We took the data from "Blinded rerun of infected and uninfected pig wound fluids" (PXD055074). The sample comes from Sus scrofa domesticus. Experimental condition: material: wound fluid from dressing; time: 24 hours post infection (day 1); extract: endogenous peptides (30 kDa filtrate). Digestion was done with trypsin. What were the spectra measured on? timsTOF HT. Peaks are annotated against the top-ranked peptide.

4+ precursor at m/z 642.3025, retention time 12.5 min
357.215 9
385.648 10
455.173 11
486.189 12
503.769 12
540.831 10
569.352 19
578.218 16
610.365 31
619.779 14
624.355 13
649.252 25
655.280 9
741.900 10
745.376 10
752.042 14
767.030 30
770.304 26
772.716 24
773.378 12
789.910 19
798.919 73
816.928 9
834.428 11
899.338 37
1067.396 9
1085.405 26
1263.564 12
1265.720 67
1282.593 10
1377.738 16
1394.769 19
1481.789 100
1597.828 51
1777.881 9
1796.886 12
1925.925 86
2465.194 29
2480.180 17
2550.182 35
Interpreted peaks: y6 = 610.365, y12 = 1265.720, y13 = 1394.769, y14 = 1481.789, y15++ = 798.919, y16++ = 834.428, y17 = 1796.886, y21+++ = 772.716, b5 = 655.280, b6 = 770.304, b6++ = 385.648, b7 = 899.338, b9 = 1085.405, y12-H2O++ = 624.355, y13-NH3 = 1377.738, y15-H2O++ = 789.910, b9-H2O = 1067.396, b10-NH3++ = 578.218, int(DLK) = 357.215
Best hit: SYKM[Oxidation]EDEADSEEGLDLKGGHVIK (probable)
Mods: oxidation on M4 | Molecular formula: C108H172N28O42S | Calculated monoisotopic mass: 2565.1905 Da | Precursor error: -3.7 ppm | Matched intensity: 55% | Order not shown by the fragments: S1-Y2, K3-E5, E12-K17, G18-K23